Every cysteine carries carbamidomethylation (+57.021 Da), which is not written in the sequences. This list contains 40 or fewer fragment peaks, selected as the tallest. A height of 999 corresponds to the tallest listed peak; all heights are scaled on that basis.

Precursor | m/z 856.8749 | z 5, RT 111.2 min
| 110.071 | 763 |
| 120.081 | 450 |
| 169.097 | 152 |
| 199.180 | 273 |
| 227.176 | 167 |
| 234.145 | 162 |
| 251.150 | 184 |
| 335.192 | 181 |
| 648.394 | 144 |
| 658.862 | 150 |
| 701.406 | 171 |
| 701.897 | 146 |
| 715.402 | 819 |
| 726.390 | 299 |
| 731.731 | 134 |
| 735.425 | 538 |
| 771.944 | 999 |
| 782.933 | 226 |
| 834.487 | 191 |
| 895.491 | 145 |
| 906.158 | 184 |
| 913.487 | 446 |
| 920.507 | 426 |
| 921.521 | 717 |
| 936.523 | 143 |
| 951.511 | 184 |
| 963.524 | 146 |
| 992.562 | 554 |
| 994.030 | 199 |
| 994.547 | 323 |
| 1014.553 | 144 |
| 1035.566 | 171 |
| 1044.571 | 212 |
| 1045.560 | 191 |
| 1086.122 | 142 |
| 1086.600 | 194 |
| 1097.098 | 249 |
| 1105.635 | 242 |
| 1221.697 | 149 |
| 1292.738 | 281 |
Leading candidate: LLSHCLLVTLAAHLPAEFTPAVHASLDKFLASVSTVLTSK plus a sodium ion in place of a proton (+21.982 Da), site not determined 40%
Measured neutral mass: 4279.338 Da
Fragment annotation: 234.15 y2, 335.19 y3, 648.39 y6, 735.43 y7, 834.49 y8, 921.52 y9, 992.56 y10, 1105.64 y11, 963.52 y18++, 1097.10 y21++, 731.73 y21+++, 913.49 y26+++, 227.18 b2, 936.52 b8, 1221.70 b11, 1292.74 b12, 715.40 b13++, 771.94 b14++, 920.51 b17++, 994.03 b18++, 1044.57 b19++, 1035.57 b19-H2O++, 199.18 a2, 169.10 int PA, 251.15 int HL, 110.07 H immonium, 120.08 F immonium

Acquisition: The biological source of the sample is Homo sapiens. Conditions of this sample: material: hemodialysis membrane eluate; clinical group: end stage renal disease; treatment: hemodialysis; extract: chaotropic buffer elution; time: day 9; method: Orbitrap Exploris 480 with FAIMS. Proteolytic enzyme: trypsin. MS2 fragmentation method: HCD.